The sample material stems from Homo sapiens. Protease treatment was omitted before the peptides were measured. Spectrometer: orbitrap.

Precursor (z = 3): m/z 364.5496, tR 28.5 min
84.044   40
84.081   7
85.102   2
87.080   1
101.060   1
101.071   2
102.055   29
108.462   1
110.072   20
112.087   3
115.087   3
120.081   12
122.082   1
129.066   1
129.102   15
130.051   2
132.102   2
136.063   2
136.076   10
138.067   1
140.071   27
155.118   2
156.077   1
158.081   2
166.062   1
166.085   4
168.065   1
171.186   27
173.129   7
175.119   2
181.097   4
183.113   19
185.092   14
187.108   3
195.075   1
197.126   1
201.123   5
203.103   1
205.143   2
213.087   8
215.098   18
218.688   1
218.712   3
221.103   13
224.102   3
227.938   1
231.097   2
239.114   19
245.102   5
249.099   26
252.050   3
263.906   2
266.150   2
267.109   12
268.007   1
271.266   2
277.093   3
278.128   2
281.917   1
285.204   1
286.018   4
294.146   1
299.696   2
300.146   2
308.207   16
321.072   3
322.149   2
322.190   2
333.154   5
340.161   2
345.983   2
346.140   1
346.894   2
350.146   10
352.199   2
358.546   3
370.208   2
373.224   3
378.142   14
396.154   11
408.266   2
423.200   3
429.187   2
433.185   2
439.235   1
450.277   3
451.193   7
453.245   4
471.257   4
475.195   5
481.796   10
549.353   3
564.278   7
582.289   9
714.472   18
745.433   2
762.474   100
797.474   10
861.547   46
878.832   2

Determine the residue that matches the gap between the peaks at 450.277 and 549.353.
The gap equals 99.076 and corresponds to valine (V), which has a residue mass of 99.068.

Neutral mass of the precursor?
1090.627 Da, found by subtracting 1.00728 from the m/z and multiplying the difference by 3.

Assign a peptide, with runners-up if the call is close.
ETVGRVKRF
Confidence: 99%

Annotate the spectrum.
166.085 y1; 322.190 y2; 450.277 y3; 549.353 y4; 762.474 y6; 861.547 y7; 481.796 y8^2; 231.097 b2; 745.433 y6-17; 373.224 y6-17^2; 213.087 b2-18; 102.055 a1; 203.103 a2; 358.546 precursor-18^3; 84.044 imm E-18; 84.081 imm K-17; 112.087 imm R-17; 120.081 imm F